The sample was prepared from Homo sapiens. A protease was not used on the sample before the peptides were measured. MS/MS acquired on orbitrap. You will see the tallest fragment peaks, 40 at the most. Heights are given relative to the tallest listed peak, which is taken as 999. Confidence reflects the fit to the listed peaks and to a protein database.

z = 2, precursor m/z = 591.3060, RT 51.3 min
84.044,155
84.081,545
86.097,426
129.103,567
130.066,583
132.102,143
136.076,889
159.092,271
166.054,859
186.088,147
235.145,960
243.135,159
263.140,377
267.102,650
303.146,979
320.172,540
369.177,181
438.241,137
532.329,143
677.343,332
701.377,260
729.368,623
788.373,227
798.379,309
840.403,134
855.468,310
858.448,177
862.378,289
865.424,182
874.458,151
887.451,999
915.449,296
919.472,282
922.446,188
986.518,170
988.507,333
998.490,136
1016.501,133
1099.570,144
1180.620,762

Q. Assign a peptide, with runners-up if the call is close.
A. VYIREGM(ox)GQL (confidence 99%)

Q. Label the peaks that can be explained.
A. 132.102 = y1, 919.472 = y8, 263.140 = b2, 532.329 = b4, 865.424 = b7, 922.446 = b8, 243.135 = y2-NH3, 788.373 = y7-H2O, 855.468 = y8-CH4SO, 858.448 = b8-CH4SO, 235.145 = a2, 84.044 = imm E-H2O, 86.097 = imm L/I, 136.076 = imm Y

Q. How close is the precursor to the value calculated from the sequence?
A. The calculated m/z equals 591.3028; accordingly, the error equals +5.4 ppm.

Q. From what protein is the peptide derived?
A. Pygopus homolog 2 (PYGO2, Q9BRQ0), residues 391 to 400.

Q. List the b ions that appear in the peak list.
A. b2, b4, b7 and b8.